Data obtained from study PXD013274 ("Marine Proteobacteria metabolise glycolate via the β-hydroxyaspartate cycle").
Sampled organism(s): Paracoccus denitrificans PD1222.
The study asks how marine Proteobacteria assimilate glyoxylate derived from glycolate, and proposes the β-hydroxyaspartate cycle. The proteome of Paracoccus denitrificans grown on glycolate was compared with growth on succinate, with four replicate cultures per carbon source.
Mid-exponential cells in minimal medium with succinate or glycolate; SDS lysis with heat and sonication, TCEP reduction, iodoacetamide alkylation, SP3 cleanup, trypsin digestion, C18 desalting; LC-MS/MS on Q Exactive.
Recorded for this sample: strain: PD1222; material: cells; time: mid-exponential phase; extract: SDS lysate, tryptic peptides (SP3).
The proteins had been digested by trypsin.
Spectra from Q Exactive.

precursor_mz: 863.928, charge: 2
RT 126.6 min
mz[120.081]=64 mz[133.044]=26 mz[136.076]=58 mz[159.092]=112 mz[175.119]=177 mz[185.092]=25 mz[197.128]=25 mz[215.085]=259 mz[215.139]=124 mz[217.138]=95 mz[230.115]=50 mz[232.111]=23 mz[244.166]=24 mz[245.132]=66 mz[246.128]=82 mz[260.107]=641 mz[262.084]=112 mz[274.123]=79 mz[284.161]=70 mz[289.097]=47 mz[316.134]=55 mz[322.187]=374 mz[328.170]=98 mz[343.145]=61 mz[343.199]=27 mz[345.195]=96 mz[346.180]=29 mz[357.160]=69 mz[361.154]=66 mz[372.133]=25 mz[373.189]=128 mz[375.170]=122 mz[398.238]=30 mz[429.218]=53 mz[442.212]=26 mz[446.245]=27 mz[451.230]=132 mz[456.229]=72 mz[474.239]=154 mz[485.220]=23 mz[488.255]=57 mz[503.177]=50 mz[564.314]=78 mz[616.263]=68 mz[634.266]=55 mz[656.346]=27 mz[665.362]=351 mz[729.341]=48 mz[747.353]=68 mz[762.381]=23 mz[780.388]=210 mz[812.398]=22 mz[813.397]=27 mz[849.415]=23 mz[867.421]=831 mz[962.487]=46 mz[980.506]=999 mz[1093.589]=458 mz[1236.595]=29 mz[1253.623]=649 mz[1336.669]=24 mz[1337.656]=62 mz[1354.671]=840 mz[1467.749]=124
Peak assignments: immonium F = 120.081, immonium C(cam) = 133.044, y1 = 175.119, LT-H2O internal = 197.128, LT internal = 215.139, ML-CO internal = 217.138, a3 = 232.111, ML internal = 245.132, C(cam)I-CO internal = 246.128, b3 = 260.107, TC(cam) internal = 262.084, C(cam)I internal = 274.123, y2 = 322.187, MLT-H2O internal = 328.170, a4 = 345.195, MLT internal = 346.180, LTC(cam)-H2O internal = 357.160, b4 = 373.189, LTC(cam) internal = 375.170, a5 = 446.245, y3 = 451.230, b5-H2O = 456.229, b5 = 474.239, LTC(cam)I internal = 488.255, y4 = 564.314, b6-H2O = 616.263, b6 = 634.266, y5 = 665.362, b7-H2O = 729.341, b7 = 747.353, y6-H2O = 762.381, y6 = 780.388, y7-H2O = 849.415, y7 = 867.421, y8-H2O = 962.487, y8 = 980.506, y9 = 1093.589, y10-NH3 = 1236.595, y10 = 1253.623, y11-H2O = 1336.669, y11 = 1354.671, y12 = 1467.749
Leading candidate: GAMLTC(cam)ILSDTLEFR (confident)
Mods: carbamidomethylation on C6
Share of listed intensity explained: 87%
Cleavages seen: 12 of 14
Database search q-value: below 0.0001
Protein match: inorganic diphosphatase (Pden_3659, A1B882)
Residues: 140-154
Measured neutral mass: 1725.841 Da
Residues the ladder does not order: G1-M3